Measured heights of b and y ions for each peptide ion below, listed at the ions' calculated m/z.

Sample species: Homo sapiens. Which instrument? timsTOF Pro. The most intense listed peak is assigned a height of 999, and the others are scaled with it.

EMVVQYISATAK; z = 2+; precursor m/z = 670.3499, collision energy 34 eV
• 261.0904: 610 = b2
• 360.1588: 485 = b3
• 459.2272: 867 = b4
• 477.2668: 796 = y5
• 587.2858: 299 = b5
• 590.3508: 437 = y6
• 753.4141: 138 = y7
• 863.4332: 706 = b7
• 881.4727: 359 = y8
• 980.5411: 999 = y9
• 1079.6095: 114 = y10

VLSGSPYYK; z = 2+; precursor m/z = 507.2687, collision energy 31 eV
• 310.1761: 735 = y2
• 473.2395: 557 = y3
• 570.2922: 642 = y4
• 657.3243: 457 = y5
• 714.3457: 685 = y6
• 801.3777: 999 = y7
• 914.4618: 757 = y8

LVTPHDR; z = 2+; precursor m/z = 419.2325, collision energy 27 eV
• 213.1598: 484 = b2
• 290.1459: 305 = y2
• 427.2048: 336 = y3
• 524.2576: 999 = y4
• 548.3191: 336 = b5
• 625.3052: 628 = y5
• 663.3461: 166 = b6
• 724.3737: 305 = y6

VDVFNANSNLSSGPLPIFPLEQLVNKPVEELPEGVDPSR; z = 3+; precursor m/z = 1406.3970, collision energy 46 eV
• 359.2037: 938 = y3
• 461.2395: 496 = b4
• 474.2307: 991 = y4
• 573.2991: 602 = y5
• 630.3206: 663 = y6
• 646.3195: 976 = b6
• 759.3632: 625 = y7
• 760.3624: 679 = b7
• 833.4258: 564 = y15++
• 847.3945: 84 = b8
• 856.4159: 465 = y8
• 969.5000: 526 = y9
• 1003.5313: 816 = y18++
• 1074.5215: 458 = b10
• 1161.5535: 572 = b11
• 1173.1210: 549 = y21++
• 1246.6552: 999 = y22++
• 1248.5854: 442 = b12
• 1305.6069: 526 = b13
• 1351.7236: 984 = y24++
• 1408.2656: 198 = y25++
• 1423.7063: 496 = y13
• 1446.2687: 579 = b27++
• 1456.7920: 976 = y26++
• 1485.3027: 618 = y27++
• 1528.8187: 397 = y28++
• 1572.3348: 480 = y29++
• 1681.3876: 595 = b31++
• 1685.8983: 694 = y31++

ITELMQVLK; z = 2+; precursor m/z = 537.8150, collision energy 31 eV
• 260.1969: 340 = y2
• 344.1816: 750 = b3
• 359.2653: 257 = y3
• 457.2657: 174 = b4
• 487.3239: 280 = y4
• 588.3062: 75 = b5
• 618.3643: 359 = y5
• 716.3647: 87 = b6
• 731.4484: 999 = y6
• 860.4910: 691 = y7
• 961.5387: 711 = y8

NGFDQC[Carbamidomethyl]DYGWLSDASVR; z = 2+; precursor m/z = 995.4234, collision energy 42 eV
• 319.1401: 553 = b3
• 432.2565: 656 = y4
• 547.2834: 362 = y5
• 562.2256: 407 = b5
• 634.3155: 999 = y6
• 747.3995: 220 = y7
• 933.4789: 284 = y8
• 990.5003: 279 = y9
• 1153.5636: 220 = y10
• 1243.4473: 343 = b10
• 1268.5906: 534 = y11
• 1428.6212: 313 = y12
• 1671.7068: 500 = y14

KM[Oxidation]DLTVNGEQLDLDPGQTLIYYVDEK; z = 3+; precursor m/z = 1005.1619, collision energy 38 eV
• 276.1554: 245 = y2
• 391.1646: 84 = b3
• 391.1823: 326 = y3
• 504.2487: 417 = b4
• 566.7688: 389 = b10++
• 605.2963: 165 = b5
• 623.3108: 414 = b11++
• 653.3141: 312 = y5
• 664.8403: 431 = y11++
• 680.8243: 614 = b12++
• 704.3647: 284 = b6
• 713.3666: 368 = y12++
• 737.3663: 315 = b13++
• 770.8801: 301 = y13++
• 794.8798: 694 = b14++
• 816.3774: 252 = y6
• 818.4077: 168 = b7
• 827.4222: 340 = y14++
• 929.4615: 189 = y7
• 935.9462: 291 = b17++
• 1004.4717: 371 = b9
• 1005.5070: 999 = y17++
• 1042.5455: 322 = y8
• 1043.0121: 144 = b19++
• 1143.5933: 217 = y9
• 1155.5604: 389 = y20++
• 1181.0858: 260 = b21++
• 1205.0946: 242 = y21++
• 1245.6144: 270 = b11
• 1262.6174: 414 = b22++
• 1271.6519: 498 = y10
• 1425.7261: 280 = y12
• 1473.7253: 175 = b13
• 1540.7529: 151 = y13
• 1588.7523: 144 = b14

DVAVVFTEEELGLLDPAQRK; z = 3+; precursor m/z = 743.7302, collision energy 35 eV
• 300.1848: 659 = y5++
• 414.2403: 451 = y7++
• 502.3096: 441 = y4
• 599.3624: 183 = y5
• 631.3450: 542 = b6
• 827.4734: 375 = y7
• 861.4352: 482 = b8
• 922.9913: 690 = y16++
• 972.5255: 999 = y17++
• 1008.0440: 517 = y18++
• 1042.0389: 304 = b19++
• 1057.5782: 492 = y19++

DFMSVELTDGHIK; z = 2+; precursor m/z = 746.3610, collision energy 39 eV
• 263.1026: 368 = b2
• 394.1431: 331 = b3
• 397.2558: 442 = y3
• 454.2773: 714 = y4
• 481.1751: 553 = b4
• 569.3042: 585 = y5
• 580.2435: 267 = b5
• 670.3519: 529 = y6
• 709.2861: 327 = b6
• 783.4359: 902 = y7
• 822.3702: 479 = b7
• 912.4785: 999 = y8
• 1011.5469: 331 = y9
• 1098.5790: 561 = y10
• 1229.6195: 313 = y11

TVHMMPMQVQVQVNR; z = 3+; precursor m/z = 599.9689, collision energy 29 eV
• 235.1150: 171 = b4++
• 289.1619: 154 = y2
• 338.1823: 237 = b3
• 349.1617: 159 = b6++
• 388.2303: 171 = y3
• 414.6819: 131 = b7++
• 469.2228: 240 = b4
• 478.7112: 242 = b8++
• 485.7751: 121 = y8++
• 516.2889: 751 = y4
• 528.2454: 185 = b9++
• 592.2747: 143 = b10++
• 599.8217: 110 = y10++
• 600.2632: 733 = b5
• 615.3573: 999 = y5
• 641.8089: 115 = b11++
• 665.3419: 148 = y11++
• 697.3160: 208 = b6
• 743.4159: 654 = y6
• 755.3724: 50 = b13++
• 799.3916: 111 = y13++
• 828.3565: 739 = b7
• 842.4843: 484 = y7
• 956.4151: 608 = b8
• 970.5428: 195 = y8
• 1055.4835: 223 = b9
• 1101.5834: 56 = y9
• 1183.5421: 76 = b10
• 1198.6361: 102 = y10
• 1282.6105: 87 = b11
• 1410.6691: 52 = b12

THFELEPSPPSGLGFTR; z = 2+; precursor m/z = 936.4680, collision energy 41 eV
• 239.1139: 999 = b2
• 386.1823: 859 = b3
• 515.2249: 794 = b4
• 628.3090: 579 = b5
• 650.3621: 738 = y6
• 757.3515: 588 = b6
• 854.4043: 560 = b7
• 931.4996: 803 = y9
• 941.4363: 719 = b8
• 1018.5316: 345 = y10
• 1115.5844: 812 = y11
• 1244.6270: 224 = y12
• 1486.7537: 299 = y14

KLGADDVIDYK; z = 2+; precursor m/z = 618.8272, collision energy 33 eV
• 310.1761: 999 = y2
• 425.2031: 746 = y3
• 538.2872: 457 = y4
• 600.2988: 563 = b6
• 637.3555: 204 = y5
• 699.3672: 422 = b7
• 812.4512: 520 = b8
• 867.4094: 506 = y7
• 927.4782: 197 = b9
• 995.4680: 506 = y9
• 1090.5415: 528 = b10
• 1108.5521: 394 = y10

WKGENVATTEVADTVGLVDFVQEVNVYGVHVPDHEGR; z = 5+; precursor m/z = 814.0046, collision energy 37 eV
• 498.2419: 999 = y4
• 551.7731: 632 = y10++
• 558.7697: 686 = b10++
• 615.2885: 427 = b5
• 633.3047: 572 = y11++
• 643.8224: 383 = b12++
• 710.3217: 988 = y6
• 714.3569: 432 = b6
• 789.3946: 556 = y14++
• 809.3900: 378 = y7
• 886.4467: 254 = b17++
• 917.9452: 886 = y16++
• 946.4490: 281 = y8
• 967.4794: 367 = y17++
• 1098.5271: 383 = y19++
• 1102.5388: 508 = y10
• 1116.5320: 216 = b10
• 1148.0613: 324 = y20++
• 1502.7122: 324 = b14

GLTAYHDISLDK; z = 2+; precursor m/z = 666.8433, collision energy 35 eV
• 272.1605: 369 = b3
• 375.2238: 529 = y3
• 462.2558: 776 = y4
• 575.3399: 291 = y5
• 643.3198: 543 = b6
• 690.3668: 179 = y6
• 758.3468: 233 = b7
• 827.4258: 354 = y7
• 871.4308: 999 = b8
• 958.4629: 97 = b9
• 990.4891: 262 = y8
• 1061.5262: 175 = y9
• 1162.5739: 310 = y10